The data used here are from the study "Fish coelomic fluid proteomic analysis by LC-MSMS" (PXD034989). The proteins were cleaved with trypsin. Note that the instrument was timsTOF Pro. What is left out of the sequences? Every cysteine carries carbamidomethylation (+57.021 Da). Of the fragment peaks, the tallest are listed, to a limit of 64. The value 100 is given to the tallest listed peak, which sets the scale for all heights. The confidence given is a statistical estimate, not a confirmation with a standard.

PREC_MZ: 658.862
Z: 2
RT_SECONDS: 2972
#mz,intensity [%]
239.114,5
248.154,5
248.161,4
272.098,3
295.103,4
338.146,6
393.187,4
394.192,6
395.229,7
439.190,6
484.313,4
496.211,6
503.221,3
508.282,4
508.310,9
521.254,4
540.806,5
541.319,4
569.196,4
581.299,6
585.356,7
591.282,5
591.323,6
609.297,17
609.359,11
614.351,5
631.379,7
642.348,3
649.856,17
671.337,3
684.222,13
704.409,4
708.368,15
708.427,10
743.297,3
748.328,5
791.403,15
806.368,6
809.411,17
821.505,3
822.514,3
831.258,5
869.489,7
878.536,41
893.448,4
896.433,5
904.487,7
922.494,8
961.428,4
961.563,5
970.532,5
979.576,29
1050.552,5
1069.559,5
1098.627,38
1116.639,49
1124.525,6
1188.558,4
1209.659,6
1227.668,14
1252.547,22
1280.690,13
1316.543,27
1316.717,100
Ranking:
- AEHTGLVTLFTK, likely, 70%
- AEHTGLVTIFTK, long shot, 25%
Annotated peaks (best match): 248.161: y2, 395.229: y3, 508.310: y4, 609.359: y5, 708.427: y6, 821.505: y7, 878.536: y8, 979.576: y9, 1116.639: y10, 338.146: b3, 439.190: b4, 496.211: b5, 609.297: b6, 708.368: b7, 809.411: b8, 922.494: b9, 1069.559: b10, 961.563: y9-H2O, 1098.627: y10-H2O, 1227.668: y11-H2O, 614.351: y11-H2O^2+, 591.282: b6-H2O, 791.403: b8-H2O, 904.487: b9-H2O, 581.299: a6, 649.856: precursor-H2O^2+, 1316.717: precursor, 239.114: HT internal, 822.514: y7 isotope